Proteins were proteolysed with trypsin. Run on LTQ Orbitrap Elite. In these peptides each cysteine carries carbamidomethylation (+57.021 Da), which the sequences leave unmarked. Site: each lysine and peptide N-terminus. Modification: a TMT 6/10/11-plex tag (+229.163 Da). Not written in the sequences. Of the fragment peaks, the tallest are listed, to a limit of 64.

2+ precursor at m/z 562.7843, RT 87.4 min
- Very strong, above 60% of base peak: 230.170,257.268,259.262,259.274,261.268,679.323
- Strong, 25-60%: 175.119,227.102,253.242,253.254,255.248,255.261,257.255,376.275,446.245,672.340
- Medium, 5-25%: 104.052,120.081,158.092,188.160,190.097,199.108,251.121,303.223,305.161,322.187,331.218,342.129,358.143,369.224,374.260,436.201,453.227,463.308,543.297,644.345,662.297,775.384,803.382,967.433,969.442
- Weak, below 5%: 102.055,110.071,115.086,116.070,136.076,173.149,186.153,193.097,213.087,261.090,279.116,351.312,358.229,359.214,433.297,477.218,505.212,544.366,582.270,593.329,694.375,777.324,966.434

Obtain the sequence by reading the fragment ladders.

Taking the precursor at m/z 562.7843 with its charge of 2+, we get a neutral mass of 1123.554 Da.

Starting from water plus a proton (19.018), the y series reads from the C-terminus:
y1 175.119: +156.101 = R
y2 322.187: +147.068 = F
y3 453.227: +131.040 = M
y4 582.270: +129.043 = E
y5 679.323: +97.053 = P
What is left from the last y ion to MH+: 445.24 = tentatively D + T, or E + S, after taking off the terminal +229.16, order unknown

b fragments, read from the N-terminus, starting with one proton (1.007):
b1 331.218: +330.211 = T with the terminal +229.16
b2 446.245: +115.027 = D
b3 543.297: +97.052 = P
b4 672.340: +129.043 = E
b5 803.382: +131.042 = M
From the last b ion up to MH+ less water: 303.17 = tentatively F + R, order unknown

The matching peptide is TDPEMFR; 1123.553 Da is its calculated mass.

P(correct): 0.99
Matched peaks: 679.323 (y5), 230.170 (cleaved tag), 446.245 (b2), 175.119 (y1), 672.340 (b4), 120.081 (immonium F), 644.345 (a4), 453.227 (y3), 305.161 (y2-NH3), 358.143 (int PEM), 662.297 (y5-NH3), 331.218 (b1), 158.092 (y1-NH3), 543.297 (b3), 775.384 (a5), 104.052 (immonium M), 436.201 (y3-NH3), 803.382 (b5), 342.129 (int DPE), 303.223 (a1), 322.187 (y2), 102.055 (immonium E), 505.212 (int PEMF), 582.270 (y4), 777.324 (y6-NH3)